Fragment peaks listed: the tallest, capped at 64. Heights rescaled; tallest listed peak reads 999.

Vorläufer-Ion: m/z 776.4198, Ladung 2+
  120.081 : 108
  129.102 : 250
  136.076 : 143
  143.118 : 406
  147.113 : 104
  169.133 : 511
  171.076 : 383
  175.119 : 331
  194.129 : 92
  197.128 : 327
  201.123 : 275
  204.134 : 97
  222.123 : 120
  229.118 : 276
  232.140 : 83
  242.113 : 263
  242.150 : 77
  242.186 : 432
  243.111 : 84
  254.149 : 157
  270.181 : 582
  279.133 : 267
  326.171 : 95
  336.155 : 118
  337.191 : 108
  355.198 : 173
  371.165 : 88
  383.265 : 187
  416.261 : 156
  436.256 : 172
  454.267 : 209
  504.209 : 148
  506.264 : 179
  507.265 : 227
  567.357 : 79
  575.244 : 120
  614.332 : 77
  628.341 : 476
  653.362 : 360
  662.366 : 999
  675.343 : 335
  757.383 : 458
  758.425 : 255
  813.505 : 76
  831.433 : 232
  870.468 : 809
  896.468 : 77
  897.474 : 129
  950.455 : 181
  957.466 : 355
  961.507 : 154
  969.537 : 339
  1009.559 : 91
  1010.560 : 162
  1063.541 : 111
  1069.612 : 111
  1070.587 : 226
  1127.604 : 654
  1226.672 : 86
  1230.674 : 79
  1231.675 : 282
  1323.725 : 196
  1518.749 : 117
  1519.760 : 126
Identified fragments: [(175.119, "y1 +R"), (232.140, "y2 +G"), (416.261, "y4 +AI"), (628.341, "y6 +PD"), (757.383, "y7 +E"), (870.468, "y8 +I"), (969.537, "y9 +V"), (1070.587, "y10 +T"), (1127.604, "y11 +G"), (1226.672, "y12 +V"), (1323.725, "y13 +P"), (662.366, "y13++"), (229.118, "b2 +VE"), (326.171, "b3 +P"), (653.362, "y13-H2O++"), (201.123, "a2"), (242.150, "int. AIG"), (254.149, "int. PVG"), (355.198, "int. PVGT"), (454.267, "int. PVGTV")]
Proposed sequence: VEPVGTVIEPDAIGR
Confidence: firm, 99%
Molecular formula: C68H114N18O23; Precursor error: -3.5 ppm; Intensity explained: 43%; Bond coverage: 11 of 14; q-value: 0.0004; Precursor neutral mass: 1550.825 Da; Residues whose order the peaks leave open: V1-E2, P10-D11, A12-I13

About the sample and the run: Conditions of this sample: organism: Synechococcus; treatment: cyanophage infection. The proteins underwent trypsin digestion. How were the spectra acquired? On Q Exactive, using HCD.